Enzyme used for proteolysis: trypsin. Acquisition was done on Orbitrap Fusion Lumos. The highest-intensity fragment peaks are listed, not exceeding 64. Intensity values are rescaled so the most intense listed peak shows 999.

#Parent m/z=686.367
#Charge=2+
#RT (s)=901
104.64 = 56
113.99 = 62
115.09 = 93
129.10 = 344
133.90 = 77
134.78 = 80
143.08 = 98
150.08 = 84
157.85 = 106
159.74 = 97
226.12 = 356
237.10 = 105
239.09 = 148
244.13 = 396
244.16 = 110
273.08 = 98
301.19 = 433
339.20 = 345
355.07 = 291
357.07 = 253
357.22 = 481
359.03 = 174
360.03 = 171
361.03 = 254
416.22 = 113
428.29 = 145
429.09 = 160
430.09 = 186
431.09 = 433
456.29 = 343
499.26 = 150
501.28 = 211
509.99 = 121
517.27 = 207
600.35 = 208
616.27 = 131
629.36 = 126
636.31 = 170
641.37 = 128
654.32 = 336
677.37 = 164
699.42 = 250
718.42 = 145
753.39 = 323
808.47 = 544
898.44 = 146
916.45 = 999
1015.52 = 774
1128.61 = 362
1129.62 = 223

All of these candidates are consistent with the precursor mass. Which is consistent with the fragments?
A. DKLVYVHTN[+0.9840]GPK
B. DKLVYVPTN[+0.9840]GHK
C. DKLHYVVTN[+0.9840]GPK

DKLVYVHTN[+0.9840]GPK, choice A.

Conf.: confident, 99%
Peak annotations: 916.45 is y8, 1015.52 is y9, 357.22 is b3, 301.19 is y3, 244.13 is b2, 1128.61 is y10, 226.12 is b2-H2O, 339.20 is b3-H2O, 129.10 is y1-H2O, 456.29 is b4, 654.32 is y6, 753.39 is y7, 517.27 is y5, 636.31 is y6-H2O, 677.37 is parent-H2O++, 499.26 is y9-H2O++, 898.44 is y8-H2O, 718.42 is b6, 428.29 is a4, 416.22 is y4, 244.16 is y2